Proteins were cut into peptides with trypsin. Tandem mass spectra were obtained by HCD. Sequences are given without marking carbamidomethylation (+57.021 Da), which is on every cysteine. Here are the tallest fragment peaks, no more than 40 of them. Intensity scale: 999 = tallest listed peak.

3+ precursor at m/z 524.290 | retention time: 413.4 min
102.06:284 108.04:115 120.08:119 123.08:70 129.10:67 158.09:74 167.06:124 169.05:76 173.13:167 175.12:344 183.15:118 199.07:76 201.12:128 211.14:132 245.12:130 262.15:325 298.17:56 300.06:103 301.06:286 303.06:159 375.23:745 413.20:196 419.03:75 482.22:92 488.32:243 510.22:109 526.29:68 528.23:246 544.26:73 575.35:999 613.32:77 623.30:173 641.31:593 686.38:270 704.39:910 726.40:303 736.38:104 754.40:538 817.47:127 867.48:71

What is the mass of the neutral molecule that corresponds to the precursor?
That works out to 1569.848 Da: (m/z − 1.00728) × 3.

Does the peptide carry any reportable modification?
No, nothing to report.

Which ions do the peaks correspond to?
- imm(E), 102.06
- y1-NH3, 158.09
- int. LS-CO, 173.13
- y1, 175.12
- a2, 183.15
- int. LS, 201.12
- b2, 211.14
- y2-NH3, 245.12
- y2, 262.15
- y3, 375.23
- int. PLSD, 413.20
- y4, 488.32
- b5, 526.29
- int. PLSDD, 528.23
- y5, 575.35
- a6, 613.32
- b6-H2O, 623.30
- b6, 641.31
- y6-H2O, 686.38
- y6, 704.39
- a7, 726.40
- b7-H2O, 736.38
- b7, 754.40
- y7, 817.47
- b8, 867.48

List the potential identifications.
LPLSDDLLESLLSR
Reliability: 0.90
Alternatives: n/a